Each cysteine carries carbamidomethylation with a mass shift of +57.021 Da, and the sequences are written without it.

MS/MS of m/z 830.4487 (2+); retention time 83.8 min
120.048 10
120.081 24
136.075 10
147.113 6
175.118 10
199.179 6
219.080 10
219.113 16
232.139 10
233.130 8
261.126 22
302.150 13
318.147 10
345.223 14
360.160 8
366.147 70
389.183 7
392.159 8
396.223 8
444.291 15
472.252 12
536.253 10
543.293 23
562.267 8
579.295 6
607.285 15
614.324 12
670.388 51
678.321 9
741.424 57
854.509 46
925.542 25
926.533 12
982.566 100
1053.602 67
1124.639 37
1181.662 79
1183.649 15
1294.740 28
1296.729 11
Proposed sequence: FAM(+15.99)LGAAGAIAPEVLGR [99%]
PTMs: oxidation on M3 | Chemical formula: C74H122N20O21S | Calculated monoisotopic mass: 1658.8814 Da | Error: +0.9 ppm | Share of listed intensity explained: 89% | Cleavages seen: 14 of 16 | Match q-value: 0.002 | Precursor neutral mass: 1658.883 Da | Stretches of unproven order: F1-A2, P12-E13
Peak labels: 175.118 = y1 | 232.139 = y2 | 345.223 = y3 | 444.291 = y4 | 670.388 = y6 | 741.424 = y7 | 854.509 = y8 | 925.542 = y9 | 982.566 = y10 | 1053.602 = y11 | 1124.639 = y12 | 1181.662 = y13 | 1294.740 = y14 | 219.113 = b2 | 366.147 = b3 | 536.253 = b5 | 607.285 = b6 | 678.321 = b7 | 302.150 = b3-CH4SO | 472.252 = b5-CH4SO | 543.293 = b6-CH4SO | 614.324 = b7-CH4SO | 579.295 = a6 | 219.080 = int. AM(+15.99) | 233.130 = int. M(+15.99)L-CO | 261.126 = int. M(+15.99)L | 318.147 = int. M(+15.99)LG | 389.183 = int. AM(+15.99)LG | 120.081 = imm. F

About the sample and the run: Species in the dataset: Physcomitrium patens and Arabidopsis thaliana. Proteolysis: trypsin. Instrument used: Q Exactive.